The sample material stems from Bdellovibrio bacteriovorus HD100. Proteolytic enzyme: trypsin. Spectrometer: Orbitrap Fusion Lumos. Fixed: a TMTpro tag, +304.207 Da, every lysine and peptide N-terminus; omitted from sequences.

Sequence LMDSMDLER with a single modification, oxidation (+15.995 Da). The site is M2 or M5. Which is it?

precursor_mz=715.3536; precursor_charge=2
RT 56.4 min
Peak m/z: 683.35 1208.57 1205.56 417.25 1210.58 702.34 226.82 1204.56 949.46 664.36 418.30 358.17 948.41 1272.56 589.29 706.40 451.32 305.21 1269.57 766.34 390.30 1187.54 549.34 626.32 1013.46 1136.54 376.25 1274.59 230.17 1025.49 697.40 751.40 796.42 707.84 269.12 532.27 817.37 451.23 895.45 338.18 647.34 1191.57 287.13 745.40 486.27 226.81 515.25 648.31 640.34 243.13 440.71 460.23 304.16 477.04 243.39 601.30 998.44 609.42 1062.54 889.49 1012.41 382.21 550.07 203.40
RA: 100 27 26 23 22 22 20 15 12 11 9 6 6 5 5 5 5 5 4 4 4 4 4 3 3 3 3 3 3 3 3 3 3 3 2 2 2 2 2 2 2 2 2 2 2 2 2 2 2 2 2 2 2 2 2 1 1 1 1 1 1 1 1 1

M5 bears the modification, and the peptide is LMDSM(ox)DLER. What is seen for b2+ at 549.34, b3+ at 664.36 and y6+ at 766.34 fits M5 and does not fit M2.

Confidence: almost certain
Fragment annotation: parent-CH4SO++ = 683.35, y3+ = 417.25, y6-CH4SO+ = 702.34, b6-CH4SO+ = 949.46, b3+ = 664.36, b1+ = 418.30, y8-CH4SO+ = 948.41, tag ion = 305.21, y6+ = 766.34, a1+ = 390.30, b2+ = 549.34, b6+ = 1013.46, b4+ = 751.40, y4+ = 532.27, y7-CH4SO+ = 817.37, y2-NH3+ = 287.13, y4-NH3+ = 515.25, y2+ = 304.16, b7-CH4SO+ = 1062.54, y8+ = 1012.41